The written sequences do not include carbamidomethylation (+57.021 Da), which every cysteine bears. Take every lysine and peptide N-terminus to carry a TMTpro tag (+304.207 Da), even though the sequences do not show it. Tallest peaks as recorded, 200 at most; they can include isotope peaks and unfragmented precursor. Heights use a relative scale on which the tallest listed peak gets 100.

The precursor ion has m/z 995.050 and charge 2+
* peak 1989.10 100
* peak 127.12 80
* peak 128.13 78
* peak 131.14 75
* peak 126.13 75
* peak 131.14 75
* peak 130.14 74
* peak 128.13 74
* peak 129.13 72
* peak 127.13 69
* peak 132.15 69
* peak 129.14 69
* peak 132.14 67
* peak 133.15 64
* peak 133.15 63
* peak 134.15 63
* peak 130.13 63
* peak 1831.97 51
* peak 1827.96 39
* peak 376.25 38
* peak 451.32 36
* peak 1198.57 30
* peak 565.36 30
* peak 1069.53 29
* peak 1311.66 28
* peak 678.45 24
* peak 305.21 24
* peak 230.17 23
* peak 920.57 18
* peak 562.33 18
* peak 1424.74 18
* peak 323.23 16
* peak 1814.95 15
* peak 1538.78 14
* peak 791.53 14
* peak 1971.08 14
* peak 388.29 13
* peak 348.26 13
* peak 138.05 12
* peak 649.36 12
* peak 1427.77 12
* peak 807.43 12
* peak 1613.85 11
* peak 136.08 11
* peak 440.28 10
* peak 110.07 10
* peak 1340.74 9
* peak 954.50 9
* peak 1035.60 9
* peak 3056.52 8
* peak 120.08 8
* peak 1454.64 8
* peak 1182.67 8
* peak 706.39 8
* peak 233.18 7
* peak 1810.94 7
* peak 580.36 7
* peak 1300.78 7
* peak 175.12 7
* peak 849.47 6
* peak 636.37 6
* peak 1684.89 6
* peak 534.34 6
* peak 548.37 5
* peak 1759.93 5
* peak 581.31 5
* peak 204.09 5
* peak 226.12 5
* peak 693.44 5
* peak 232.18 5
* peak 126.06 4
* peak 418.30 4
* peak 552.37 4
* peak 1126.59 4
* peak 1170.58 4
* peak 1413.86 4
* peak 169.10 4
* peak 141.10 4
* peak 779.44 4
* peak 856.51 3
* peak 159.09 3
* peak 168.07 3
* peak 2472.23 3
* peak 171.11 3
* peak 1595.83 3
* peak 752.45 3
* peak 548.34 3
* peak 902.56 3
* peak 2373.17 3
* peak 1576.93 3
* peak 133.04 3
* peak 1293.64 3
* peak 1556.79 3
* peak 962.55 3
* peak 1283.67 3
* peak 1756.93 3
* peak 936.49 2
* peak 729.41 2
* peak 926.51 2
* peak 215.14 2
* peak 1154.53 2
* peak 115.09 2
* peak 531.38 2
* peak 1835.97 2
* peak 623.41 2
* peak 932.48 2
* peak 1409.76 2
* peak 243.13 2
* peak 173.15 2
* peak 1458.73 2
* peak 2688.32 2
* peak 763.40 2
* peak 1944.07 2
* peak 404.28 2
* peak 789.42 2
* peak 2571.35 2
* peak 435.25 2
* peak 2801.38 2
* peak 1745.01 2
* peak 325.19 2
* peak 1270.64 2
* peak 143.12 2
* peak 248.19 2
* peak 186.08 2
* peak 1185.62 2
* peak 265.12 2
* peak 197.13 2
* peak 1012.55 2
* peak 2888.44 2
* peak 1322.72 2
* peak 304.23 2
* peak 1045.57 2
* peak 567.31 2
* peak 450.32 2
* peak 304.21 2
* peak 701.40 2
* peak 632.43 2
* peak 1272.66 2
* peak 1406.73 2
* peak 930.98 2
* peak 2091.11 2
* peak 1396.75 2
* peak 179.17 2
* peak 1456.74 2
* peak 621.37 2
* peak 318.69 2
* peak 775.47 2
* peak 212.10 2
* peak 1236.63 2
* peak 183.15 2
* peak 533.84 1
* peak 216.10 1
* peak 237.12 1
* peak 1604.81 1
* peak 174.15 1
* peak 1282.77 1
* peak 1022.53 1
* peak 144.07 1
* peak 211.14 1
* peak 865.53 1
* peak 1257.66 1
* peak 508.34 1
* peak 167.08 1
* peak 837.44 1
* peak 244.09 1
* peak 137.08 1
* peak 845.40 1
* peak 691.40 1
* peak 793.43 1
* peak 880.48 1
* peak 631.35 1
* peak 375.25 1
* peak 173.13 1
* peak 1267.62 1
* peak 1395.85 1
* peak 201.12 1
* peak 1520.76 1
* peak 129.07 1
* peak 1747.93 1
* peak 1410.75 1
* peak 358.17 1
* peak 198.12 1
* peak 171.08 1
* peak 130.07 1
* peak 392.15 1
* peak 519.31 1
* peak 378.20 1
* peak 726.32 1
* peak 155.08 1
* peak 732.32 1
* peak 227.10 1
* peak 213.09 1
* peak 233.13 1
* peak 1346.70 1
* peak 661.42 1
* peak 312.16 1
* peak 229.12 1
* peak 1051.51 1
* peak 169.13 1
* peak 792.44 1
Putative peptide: AWSGTFDELLNK
Certainty: very strong, 99%
Modified residues: only the fixed ones
Formula: C79[13C]14H143N17[15N]4O26
Share of listed intensity explained: 77%
Backbone bonds with an ion: 11 of 11
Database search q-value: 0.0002
Residues the ladder does not order: none
Labelled peaks: precursor (1989.10), tag reporter (127.12), tag reporter (128.13), tag reporter (131.14), tag reporter (126.13), tag reporter (131.14), tag reporter (130.14), tag reporter (128.13), tag reporter (129.13), tag reporter (127.13), tag reporter (132.15), tag reporter (129.14), tag reporter (132.14), tag reporter (133.15), tag reporter (133.15), tag reporter (134.15), tag reporter (130.13), b1 (376.25), y1 (451.32), b8 (1198.57), y2 (565.36), b7 (1069.53), b9 (1311.66), y3 (678.45), cleaved tag (305.21), y5 (920.57), b2 (562.33), b10 (1424.74), b11 (1538.78), y4 (791.53), a1 (348.26), b3 (649.36), y10 (1427.77), b5 (807.43), y11 (1613.85), y9 (1340.74), b6 (954.50), y6 (1035.60), immonium F (120.08), y7 (1182.67), b4 (706.39), a2 (534.34), a8 (1170.58), a5 (779.44), immonium W (159.09), y11-H2O (1595.83), y2-NH3 (548.34), y5-H2O (902.56), b9-H2O (1293.64), b6-H2O (936.49), a6 (926.51), int EL-CO (215.14), y10-H2O (1409.76), int EL (243.13), b5-H2O (789.42), y9-H2O (1322.72), b10-H2O (1406.73), a10 (1396.75), a3 (621.37), b3-H2O (631.35), y10-NH3 (1410.75), int FDE (392.15), y3-NH3 (661.42), b7-H2O (1051.51)

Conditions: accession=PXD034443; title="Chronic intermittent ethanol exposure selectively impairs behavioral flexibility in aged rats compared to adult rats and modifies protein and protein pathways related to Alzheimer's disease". In terms of species, the sample is from Rattus norvegicus. Experimental condition: material: hippocampus; time: young adult (8 weeks old at start); tmt mix: ethanol gavage and water gavage rats; fraction: 11. Enzymatic digestion was performed using trypsin. Spectra were acquired on Q Exactive HF.